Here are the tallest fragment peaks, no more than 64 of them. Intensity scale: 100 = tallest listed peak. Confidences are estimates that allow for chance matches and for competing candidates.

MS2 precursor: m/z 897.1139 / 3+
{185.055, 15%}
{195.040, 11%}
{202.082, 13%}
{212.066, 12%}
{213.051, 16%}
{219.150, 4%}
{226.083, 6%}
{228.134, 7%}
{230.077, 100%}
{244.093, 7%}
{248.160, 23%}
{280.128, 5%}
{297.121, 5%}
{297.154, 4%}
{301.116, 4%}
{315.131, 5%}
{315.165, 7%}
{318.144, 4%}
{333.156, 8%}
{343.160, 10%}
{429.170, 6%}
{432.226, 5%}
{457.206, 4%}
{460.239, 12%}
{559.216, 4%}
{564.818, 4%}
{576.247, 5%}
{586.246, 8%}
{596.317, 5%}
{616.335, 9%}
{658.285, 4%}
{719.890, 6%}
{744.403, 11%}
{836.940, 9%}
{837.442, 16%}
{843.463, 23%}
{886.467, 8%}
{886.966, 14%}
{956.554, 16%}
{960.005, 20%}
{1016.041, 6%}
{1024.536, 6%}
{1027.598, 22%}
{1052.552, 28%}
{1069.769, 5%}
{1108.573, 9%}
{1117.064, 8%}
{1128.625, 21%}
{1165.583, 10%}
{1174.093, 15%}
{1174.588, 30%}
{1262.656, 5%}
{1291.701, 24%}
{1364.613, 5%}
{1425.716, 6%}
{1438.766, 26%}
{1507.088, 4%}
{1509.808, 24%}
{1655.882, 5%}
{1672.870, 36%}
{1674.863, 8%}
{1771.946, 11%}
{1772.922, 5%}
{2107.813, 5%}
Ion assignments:
248.160	y2+
460.239	y4+
616.335	y5+
744.403	y6+
843.463	y7+
956.554	y8+
1027.598	y9+
1128.625	y10+
564.818	y10++
1291.701	y11+
1438.766	y12+
719.890	y12++
1509.808	y13+
1672.870	y14+
836.940	y14++
1771.946	y15+
886.467	y15++
960.005	y16++
1052.552	y18++
1117.064	y19++
1174.093	y20++
230.077	b2+
343.160	b3+
457.206	b4+
586.246	b5+
1108.573	y19-NH3++
1165.583	y20-NH3++
212.066	b2-H2O+
213.051	b2-NH3+
202.082	a2+
315.165	a3+
226.083	int(NE-H2O)
228.134	int(NI)
244.093	int(NE)
297.121	int(EGQ-H2O)
301.116	int(NEG)
315.131	int(EGQ)
333.156	int(GQF)
429.170	int(NEGQ)
432.226	int(GQFV)
837.442	y14++ isotope
886.966	y15++ isotope
1174.588	y20++ isotope
Assignment: DNINEGQFVYAFYTAIVQRPDTK, 99%
Chemical formula: C122H181N31O38 | Monoisotopic mass: 2688.3184 Da | Precursor error: +0.6 ppm | Intensity explained: 84% | Backbone bonds with an ion: 18 of 22 | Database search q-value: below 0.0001 | Protein: Allergen Cr-PI (LOC103514781, A0A1S4EI64) | Residues: 133-155

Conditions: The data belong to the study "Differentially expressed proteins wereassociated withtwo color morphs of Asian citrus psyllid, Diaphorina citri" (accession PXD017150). The origin of the sample is Diaphorina citri. Digestion of the proteins employed trypsin. Spectra were acquired on Q Exactive.